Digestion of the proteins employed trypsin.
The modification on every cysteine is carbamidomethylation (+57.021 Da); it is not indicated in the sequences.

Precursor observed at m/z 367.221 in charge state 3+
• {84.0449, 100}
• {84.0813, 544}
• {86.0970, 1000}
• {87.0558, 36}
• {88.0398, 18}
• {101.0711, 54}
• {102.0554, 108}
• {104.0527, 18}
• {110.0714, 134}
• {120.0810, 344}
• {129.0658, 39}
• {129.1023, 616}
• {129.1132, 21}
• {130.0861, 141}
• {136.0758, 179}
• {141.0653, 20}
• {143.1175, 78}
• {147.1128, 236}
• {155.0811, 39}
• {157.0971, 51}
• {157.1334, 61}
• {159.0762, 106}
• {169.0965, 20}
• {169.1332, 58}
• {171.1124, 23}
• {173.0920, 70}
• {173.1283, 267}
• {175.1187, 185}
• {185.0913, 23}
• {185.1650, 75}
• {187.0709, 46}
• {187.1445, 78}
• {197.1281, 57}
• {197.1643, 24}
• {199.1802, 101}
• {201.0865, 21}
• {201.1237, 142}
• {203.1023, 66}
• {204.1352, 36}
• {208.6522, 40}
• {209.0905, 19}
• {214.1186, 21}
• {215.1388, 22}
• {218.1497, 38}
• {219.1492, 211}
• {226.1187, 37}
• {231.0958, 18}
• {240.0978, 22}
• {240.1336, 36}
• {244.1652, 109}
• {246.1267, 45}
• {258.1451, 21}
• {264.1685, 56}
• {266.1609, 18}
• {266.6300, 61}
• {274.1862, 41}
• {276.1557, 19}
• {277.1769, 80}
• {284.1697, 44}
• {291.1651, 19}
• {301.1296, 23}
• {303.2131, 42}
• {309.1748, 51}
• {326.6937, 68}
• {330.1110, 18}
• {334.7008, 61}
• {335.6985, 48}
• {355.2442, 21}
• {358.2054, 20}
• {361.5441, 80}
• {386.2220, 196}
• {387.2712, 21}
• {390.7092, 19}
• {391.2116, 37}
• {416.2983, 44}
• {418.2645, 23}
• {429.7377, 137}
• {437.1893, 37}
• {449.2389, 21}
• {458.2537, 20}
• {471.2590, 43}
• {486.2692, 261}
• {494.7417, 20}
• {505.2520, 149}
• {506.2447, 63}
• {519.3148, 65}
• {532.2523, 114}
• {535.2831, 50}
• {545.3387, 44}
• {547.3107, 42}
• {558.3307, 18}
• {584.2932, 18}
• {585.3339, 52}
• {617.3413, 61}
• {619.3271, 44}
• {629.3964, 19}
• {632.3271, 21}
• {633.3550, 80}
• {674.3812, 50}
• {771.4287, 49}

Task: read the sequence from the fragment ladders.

The precursor, m/z 367.221 with charge state 3+, has neutral mass 1098.641 Da.

y series, C-terminal end first, starting from the mass of water plus a proton (19.018):
y1 175.1187: +156.1009 = R
y2 303.2131: +128.0944 = K
y3 416.2983: +113.0852 = L/I
y4 545.3387: +129.0404 = E
y5 674.3812: +129.0425 = E
y6 771.4287: +97.0475 = P
Last y ion to MH+: 328.22 = residues left unassigned

What the steps support is [328.22 Da]PEELKR; they leave the rest open. L = Leu or Ile.

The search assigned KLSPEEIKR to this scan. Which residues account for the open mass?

Gap 328.22 -> KLS (328.211)
The whole peptide comes to 1098.640 Da, against 1098.641 measured.

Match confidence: 99%
Peak annotations: 84.0449 [imm. E-H2O], 84.0813 [imm. K-NH3], 86.0970 [imm. L/I], 102.0554 [imm. E], 129.1132 [imm. R], 175.1187 [y1], 208.6522 [y3²⁺], 264.1685 [y4-H2O²⁺], 303.2131 [y2], 361.5441 [p-NH3³⁺], 386.2220 [y6²⁺], 390.7092 [b7-NH3²⁺], 416.2983 [y3], 429.7377 [y7²⁺], 545.3387 [y4], 674.3812 [y5], 771.4287 [y6]